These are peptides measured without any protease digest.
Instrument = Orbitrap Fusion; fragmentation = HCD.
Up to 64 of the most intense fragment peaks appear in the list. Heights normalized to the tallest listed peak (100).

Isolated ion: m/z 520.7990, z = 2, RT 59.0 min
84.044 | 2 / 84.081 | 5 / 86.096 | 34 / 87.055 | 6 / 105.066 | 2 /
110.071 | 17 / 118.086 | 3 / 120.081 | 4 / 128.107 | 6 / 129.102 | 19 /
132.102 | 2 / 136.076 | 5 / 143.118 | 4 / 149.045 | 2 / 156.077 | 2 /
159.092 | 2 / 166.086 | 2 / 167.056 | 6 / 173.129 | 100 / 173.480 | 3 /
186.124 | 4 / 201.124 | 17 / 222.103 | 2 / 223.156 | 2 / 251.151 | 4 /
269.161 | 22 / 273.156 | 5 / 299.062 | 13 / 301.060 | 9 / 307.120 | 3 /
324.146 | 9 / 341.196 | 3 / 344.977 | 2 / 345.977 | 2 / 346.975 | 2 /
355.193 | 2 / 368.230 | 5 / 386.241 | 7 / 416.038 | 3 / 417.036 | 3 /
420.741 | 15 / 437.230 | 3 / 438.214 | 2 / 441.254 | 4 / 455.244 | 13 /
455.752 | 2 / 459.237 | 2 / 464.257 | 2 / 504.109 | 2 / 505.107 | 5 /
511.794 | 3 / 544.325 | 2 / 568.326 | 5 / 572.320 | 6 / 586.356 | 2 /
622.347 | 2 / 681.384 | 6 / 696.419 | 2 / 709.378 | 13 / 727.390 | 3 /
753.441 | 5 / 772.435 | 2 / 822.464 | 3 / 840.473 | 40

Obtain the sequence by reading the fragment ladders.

The 2+ precursor at m/z 520.7990 corresponds to a neutral mass of 1039.583 Da.

y-ion series, C-terminus onward, starting at 19.018 (water plus a proton):
y1 132.102: +113.084 = L/I
y2 269.161: +137.059 = H
y3 455.244: +186.083 = W
y4 568.326: +113.082 = L/I
y5 696.419: +128.093 = K
y6 753.441: +57.022 = G
y7 840.473: +87.032 = S
Step from the last y ion to MH+: 200.12 = a gap, perhaps L/I + S, or T + V

Start at 1.007 (a proton) and follow the b series from the N-terminus:
b2 201.124: +200.117 = a gap, perhaps L/I + S, or T + V
b(n) 586.356: +385.232 = a gap of unknown composition
b(n) 772.435: +186.079 = W
Final b -> MH+ less water: 250.15 = a gap, perhaps H + L/I

Partial sequence: [gap 200.117]SGKLWHL. L = Leu or Ile.

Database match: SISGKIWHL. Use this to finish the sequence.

200.117 Da is SI, whose residues add up to 200.116.
Calculated mass 1039.581 Da; observed 1039.583 Da.

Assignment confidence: 0.99
Ions assigned:
173.129	a2
840.473	y7
86.096	L/I immonium
269.161	y2
201.124	b2
110.071	H immonium
420.741	y7^2
455.244	y3
324.146	int WH
386.241	int ISGK
84.081	K-NH3 immonium
753.441	y6
568.326	y4
273.156	int SGK
186.124	int GK
251.151	y2-H2O
511.794	precursor-H2O^2
822.464	y7-H2O
437.230	y3-H2O
159.092	W immonium
772.435	b7
586.356	b6
132.102	y1
696.419	y5